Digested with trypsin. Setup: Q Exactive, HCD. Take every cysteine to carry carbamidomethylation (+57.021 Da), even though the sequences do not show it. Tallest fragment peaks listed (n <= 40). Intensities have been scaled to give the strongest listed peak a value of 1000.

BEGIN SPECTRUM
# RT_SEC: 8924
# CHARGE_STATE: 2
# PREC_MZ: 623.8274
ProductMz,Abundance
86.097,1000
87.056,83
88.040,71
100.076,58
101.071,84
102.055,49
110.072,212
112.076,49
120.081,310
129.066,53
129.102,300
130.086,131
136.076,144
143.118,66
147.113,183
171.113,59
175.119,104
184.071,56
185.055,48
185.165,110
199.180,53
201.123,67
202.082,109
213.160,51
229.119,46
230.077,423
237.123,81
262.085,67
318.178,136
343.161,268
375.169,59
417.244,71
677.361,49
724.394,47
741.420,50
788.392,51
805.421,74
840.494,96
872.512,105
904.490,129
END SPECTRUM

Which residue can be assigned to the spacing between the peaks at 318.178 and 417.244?
The difference is 99.066, which corresponds to valine (V), residue mass 99.068.

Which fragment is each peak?
- 86.097: imm L/I
- 87.056: a1
- 88.040: imm D
- 101.071: imm Q
- 129.102: y1-H2O
- 130.086: y1-NH3
- 147.113: y1
- 185.165: int. IV-CO
- 201.123: int. DI-CO
- 202.082: a2
- 213.160: int. IV
- 229.119: int. DI
- 230.077: b2
- 318.178: y3
- 343.161: b3
- 375.169: int. VQM[Oxidation]
- 417.244: y4
- 677.361: y6
- 741.420: y7-CH4SO
- 788.392: y7-NH3
- 805.421: y7
- 840.494: y8-CH4SO
- 904.490: y8

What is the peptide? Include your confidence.
1. NDIVQM[Oxidation]LVGNK | 99%

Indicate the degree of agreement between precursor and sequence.
The theoretical value, m/z 623.8266, yields a relative error of +1.2 ppm.

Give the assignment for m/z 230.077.
The ion observed at m/z 230.077 is b2. It represents the first 2 residues (ND), charge 1+.

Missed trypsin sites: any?
None.